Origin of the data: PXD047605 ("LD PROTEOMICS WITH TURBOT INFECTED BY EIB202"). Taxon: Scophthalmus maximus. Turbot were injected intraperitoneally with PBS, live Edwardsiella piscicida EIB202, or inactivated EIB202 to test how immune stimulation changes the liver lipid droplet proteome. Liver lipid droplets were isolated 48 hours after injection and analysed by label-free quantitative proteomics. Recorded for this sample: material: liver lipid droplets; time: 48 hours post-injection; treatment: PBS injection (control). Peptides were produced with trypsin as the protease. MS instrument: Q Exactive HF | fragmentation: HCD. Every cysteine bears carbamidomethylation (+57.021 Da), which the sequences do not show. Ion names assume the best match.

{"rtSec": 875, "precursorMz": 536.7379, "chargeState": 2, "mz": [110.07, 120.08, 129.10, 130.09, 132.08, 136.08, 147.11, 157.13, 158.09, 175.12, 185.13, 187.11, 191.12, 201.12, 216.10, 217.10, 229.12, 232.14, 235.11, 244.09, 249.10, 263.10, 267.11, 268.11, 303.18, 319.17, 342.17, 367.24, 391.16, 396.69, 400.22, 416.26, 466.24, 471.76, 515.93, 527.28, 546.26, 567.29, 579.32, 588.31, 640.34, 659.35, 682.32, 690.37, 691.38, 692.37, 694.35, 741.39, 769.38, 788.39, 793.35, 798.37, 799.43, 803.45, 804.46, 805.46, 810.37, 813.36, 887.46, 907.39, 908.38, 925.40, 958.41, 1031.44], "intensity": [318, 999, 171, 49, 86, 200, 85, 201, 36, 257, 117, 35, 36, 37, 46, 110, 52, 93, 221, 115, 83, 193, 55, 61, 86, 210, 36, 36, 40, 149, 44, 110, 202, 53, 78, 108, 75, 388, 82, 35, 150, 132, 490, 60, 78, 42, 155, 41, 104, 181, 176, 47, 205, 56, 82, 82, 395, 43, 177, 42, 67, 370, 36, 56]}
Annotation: 175.12 y1, 232.14 y2, 319.17 y3, 466.24 y4, 567.29 y5, 682.32 y6, 810.37 y7, 925.40 y8, 263.10 b2, 391.16 b3, 158.09 y1-17, 793.35 y7-17, 396.69 y7-18^2+, 907.39 y8-18, 908.38 y8-17, 235.11 a2, 216.10 int(DQ-28), 244.09 int(DQ), 120.08 immonium F
Best candidate: FDQDTFSGR
ID confidence: almost certain, 99%
Modified residues: none | Theoretical neutral mass: 1071.4621 Da | Cleavages seen: 8 of 8 | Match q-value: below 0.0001 | Observed mass: 1071.461 Da | Residues whose order the peaks leave open: none
Probably mixed in: RPLSADEM[+15.9949]DYIQR, charge 3, m/z 537.26; its peaks: 303.18 y2, 367.24 b3, 416.26 y3, 579.32 y4, 640.34 b6, 694.35 y5, 769.38 b7, 1031.44 b9